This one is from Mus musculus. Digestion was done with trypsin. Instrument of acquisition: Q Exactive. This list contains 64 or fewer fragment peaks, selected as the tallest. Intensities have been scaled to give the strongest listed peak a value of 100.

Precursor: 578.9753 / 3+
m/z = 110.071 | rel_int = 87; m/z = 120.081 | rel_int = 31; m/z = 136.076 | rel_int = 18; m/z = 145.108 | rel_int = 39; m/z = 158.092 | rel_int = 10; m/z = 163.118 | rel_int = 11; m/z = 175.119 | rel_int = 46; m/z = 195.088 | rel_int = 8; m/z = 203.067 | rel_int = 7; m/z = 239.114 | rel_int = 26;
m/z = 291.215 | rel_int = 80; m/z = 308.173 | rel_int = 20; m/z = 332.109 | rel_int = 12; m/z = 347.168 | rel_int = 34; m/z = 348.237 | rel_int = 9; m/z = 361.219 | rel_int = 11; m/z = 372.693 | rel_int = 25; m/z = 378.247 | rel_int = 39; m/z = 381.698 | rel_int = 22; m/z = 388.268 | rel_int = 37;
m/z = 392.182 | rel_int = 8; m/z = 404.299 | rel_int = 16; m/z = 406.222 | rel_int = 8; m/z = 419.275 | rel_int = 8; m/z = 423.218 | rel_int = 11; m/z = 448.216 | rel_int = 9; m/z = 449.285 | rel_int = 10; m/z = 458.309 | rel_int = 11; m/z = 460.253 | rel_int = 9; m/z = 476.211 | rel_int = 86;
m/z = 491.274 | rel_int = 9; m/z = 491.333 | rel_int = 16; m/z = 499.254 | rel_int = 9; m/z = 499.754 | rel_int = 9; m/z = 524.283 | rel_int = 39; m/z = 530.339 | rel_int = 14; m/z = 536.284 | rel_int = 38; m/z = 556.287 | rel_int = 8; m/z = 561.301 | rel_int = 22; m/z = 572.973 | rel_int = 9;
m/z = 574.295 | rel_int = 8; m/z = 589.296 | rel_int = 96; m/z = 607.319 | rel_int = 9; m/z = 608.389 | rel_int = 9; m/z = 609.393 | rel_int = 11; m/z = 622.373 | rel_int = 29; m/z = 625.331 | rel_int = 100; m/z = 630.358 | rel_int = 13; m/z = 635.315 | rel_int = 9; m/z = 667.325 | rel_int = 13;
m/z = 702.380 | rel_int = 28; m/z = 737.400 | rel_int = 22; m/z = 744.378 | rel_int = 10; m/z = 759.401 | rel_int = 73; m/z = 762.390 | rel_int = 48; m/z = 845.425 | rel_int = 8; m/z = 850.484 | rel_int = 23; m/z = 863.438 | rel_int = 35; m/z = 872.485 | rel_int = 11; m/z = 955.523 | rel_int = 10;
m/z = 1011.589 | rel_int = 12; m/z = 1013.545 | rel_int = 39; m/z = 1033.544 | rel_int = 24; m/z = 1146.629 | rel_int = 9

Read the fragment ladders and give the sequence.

Neutral mass 1733.904 Da (precursor m/z 578.9753, 3+).

y ladder, read from the C-terminal end, beginning with water plus a proton (19.018):
y1 175.119: +156.101 = R
y3 361.219: +186.100 = maybe S + V; order not shown
y4 524.283: +163.064 = Y
y5 625.331: +101.048 = T
y6 762.390: +137.059 = H
y7 863.438: +101.048 = T
y9 1033.544: +170.106 = maybe A + V, or G + L/I; order not shown
y10 1146.629: +113.085 = L/I
The whole peptide (MH+) lies 588.28 above the last y ion, matching a gap, left open

b series (read from the N-terminus; start 1.007, a proton):
b2 347.168: +346.161 = maybe A + M, or D + S, after taking off the terminal +144.10; order not shown
b3 476.211: +129.043 = E
b4 589.296: +113.085 = L/I
b5 702.380: +113.084 = L/I
b6 759.401: +57.021 = G
b7 872.485: +113.084 = L/I

Result: <gap 346.161>ELLGLTHTY<gap 186.100>R, incomplete where a mass is shown. Mass does not tell L from I, so L stands for either.

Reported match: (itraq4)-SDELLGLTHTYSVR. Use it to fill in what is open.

346.161 Da is (itraq4)-SD, whose residues add up to 346.161.
186.100 Da is SV, whose residues add up to 186.100.
Calculated mass 1733.907 Da; observed 1733.904 Da.

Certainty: very high
Interpreted peaks: [(110.071, "imm H"), (136.076, "imm Y"), (145.108, "tag ion"), (158.092, "y(1)-NH3"), (175.119, "y(1)"), (239.114, "int. TH"), (347.168, "b(2)"), (361.219, "y(3)"), (372.693, "y(6)-H2O^2+"), (381.698, "y(6)^2+"), (423.218, "y(7)-H2O^2+"), (448.216, "a(3)"), (476.211, "b(3)"), (524.283, "y(4)"), (561.301, "a(4)"), (572.973, "prec-H2O^3+"), (589.296, "b(4)"), (607.319, "y(5)-H2O"), (625.331, "y(5)"), (630.358, "y(11)^2+"), (702.380, "b(5)"), (744.378, "y(6)-H2O"), (759.401, "b(6)"), (762.390, "y(6)"), (845.425, "y(7)-H2O"), (863.438, "y(7)"), (872.485, "b(7)"), (955.523, "b(8)-H2O"), (1033.544, "y(9)"), (1146.629, "y(10)")]